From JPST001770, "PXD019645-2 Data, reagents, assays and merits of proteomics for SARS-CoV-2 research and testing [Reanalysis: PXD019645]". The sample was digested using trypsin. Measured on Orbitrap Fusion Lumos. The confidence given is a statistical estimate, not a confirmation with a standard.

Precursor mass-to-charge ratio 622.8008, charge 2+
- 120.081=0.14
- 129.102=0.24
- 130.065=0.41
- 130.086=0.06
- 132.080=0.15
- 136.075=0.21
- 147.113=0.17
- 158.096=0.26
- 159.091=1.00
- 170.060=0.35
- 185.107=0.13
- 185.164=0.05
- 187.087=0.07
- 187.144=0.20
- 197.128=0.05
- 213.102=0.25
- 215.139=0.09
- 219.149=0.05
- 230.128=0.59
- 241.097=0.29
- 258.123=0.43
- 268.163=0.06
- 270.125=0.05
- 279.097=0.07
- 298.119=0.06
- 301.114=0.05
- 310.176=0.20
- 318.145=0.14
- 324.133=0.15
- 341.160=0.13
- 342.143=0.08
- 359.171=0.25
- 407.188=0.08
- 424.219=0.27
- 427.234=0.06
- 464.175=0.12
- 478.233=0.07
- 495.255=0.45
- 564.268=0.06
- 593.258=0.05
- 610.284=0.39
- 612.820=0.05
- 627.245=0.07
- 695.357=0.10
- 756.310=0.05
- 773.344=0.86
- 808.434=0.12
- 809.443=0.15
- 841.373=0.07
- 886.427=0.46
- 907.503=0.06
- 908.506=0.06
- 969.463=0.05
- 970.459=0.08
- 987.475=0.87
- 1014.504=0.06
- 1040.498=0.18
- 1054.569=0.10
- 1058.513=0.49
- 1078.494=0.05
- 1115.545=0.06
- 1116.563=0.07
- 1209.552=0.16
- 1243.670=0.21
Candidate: WATLYDANYK 99%
Modifications: none
Calculated mass: 1243.5873 Da
Matched intensity: 66%
Bonds covered: 9 of 9
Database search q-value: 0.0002
Peak annotations:
m/z 147.113: y1
m/z 310.176: y2
m/z 424.219: y3
m/z 495.255: y4
m/z 610.284: y5
m/z 773.344: y6
m/z 886.427: y7
m/z 987.475: y8
m/z 1058.513: y9
m/z 258.123: b2
m/z 359.171: b3
m/z 129.102: y1-H2O
m/z 130.086: y1-NH3
m/z 407.188: y3-NH3
m/z 478.233: y4-NH3
m/z 593.258: y5-NH3
m/z 969.463: y8-H2O
m/z 970.459: y8-NH3
m/z 1040.498: y9-H2O
m/z 341.160: b3-H2O
m/z 230.128: a2
m/z 187.144: internal TL-CO
m/z 197.128: internal TL-H2O
m/z 215.139: internal TL
m/z 279.097: internal YD
m/z 301.114: internal DAN
m/z 464.175: internal YDAN
m/z 136.075: immonium Y
m/z 159.091: immonium W